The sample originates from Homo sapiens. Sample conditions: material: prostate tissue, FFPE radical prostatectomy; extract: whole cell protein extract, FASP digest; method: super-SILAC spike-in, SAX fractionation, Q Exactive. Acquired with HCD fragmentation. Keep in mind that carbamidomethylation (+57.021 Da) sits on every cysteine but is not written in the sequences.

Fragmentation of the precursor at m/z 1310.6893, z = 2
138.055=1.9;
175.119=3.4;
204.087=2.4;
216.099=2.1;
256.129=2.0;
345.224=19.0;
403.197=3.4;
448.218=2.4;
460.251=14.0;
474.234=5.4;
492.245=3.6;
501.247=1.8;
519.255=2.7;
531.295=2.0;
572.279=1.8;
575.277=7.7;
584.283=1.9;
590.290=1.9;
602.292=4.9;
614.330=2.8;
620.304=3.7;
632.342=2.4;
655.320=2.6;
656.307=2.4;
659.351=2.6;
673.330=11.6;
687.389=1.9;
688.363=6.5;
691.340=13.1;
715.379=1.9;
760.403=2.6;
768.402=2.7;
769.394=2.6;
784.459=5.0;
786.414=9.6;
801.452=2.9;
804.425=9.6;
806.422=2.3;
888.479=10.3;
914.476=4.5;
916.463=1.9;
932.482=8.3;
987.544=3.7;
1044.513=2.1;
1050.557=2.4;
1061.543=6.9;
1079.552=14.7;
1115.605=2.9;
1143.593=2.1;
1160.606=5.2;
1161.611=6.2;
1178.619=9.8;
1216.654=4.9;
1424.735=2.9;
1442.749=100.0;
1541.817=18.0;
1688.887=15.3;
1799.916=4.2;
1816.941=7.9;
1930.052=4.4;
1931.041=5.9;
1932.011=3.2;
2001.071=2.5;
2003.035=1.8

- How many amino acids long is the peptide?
  Residues: 24.

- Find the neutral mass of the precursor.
  Take the m/z, subtract 1.00728, multiply what remains by 2, and you get 2619.364 Da.

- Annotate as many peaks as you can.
  175.119 y(1) +R
345.224 y(3) +GL
460.251 y(4) +N[+0.9840]
575.277 y(5) +D
688.363 y(6) +L
801.452 y(7) +L
888.479 y(8) +S
987.544 y(9) +V
1115.605 y(10) +Q
1216.654 y(11) +T
1442.749 y(13) +PE
1541.817 y(14) +V
1688.887 y(15) +F
1816.941 y(16) +Q
2001.071 y(18) +AL
492.245 b(5)
620.304 b(6) +Q
691.340 b(7) +A
804.425 b(8) +L
932.482 b(9) +Q
1079.552 b(10) +F
1178.619 b(11) +V
1424.735 y(13)-H2O
1799.916 y(16)-NH3
256.129 b(3)-H2O
403.197 b(4)-H2O
474.234 b(5)-H2O
602.292 b(6)-H2O
673.330 b(7)-H2O
786.414 b(8)-H2O
914.476 b(9)-H2O
1061.543 b(10)-H2O
1160.606 b(11)-H2O
448.218 internal TFAQ
1161.611 b(11)-H2O M+1

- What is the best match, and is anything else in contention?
  TATFAQALQFVPETQVSLLDN[+0.9840]GLR
Reliability: 99%
Alternatives: none close

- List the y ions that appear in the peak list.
  y1, y3, y4, y5, y6, y7, y8, y9, y10, y11, y13, y14, y15, y16 and y18.

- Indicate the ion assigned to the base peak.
  The ion observed at m/z 1442.749 is y(13). It represents the last 13 residues (PETQVSLLDNGLR), charge 1+.

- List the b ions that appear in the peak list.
  b5, b6, b7, b8, b9, b10 and b11.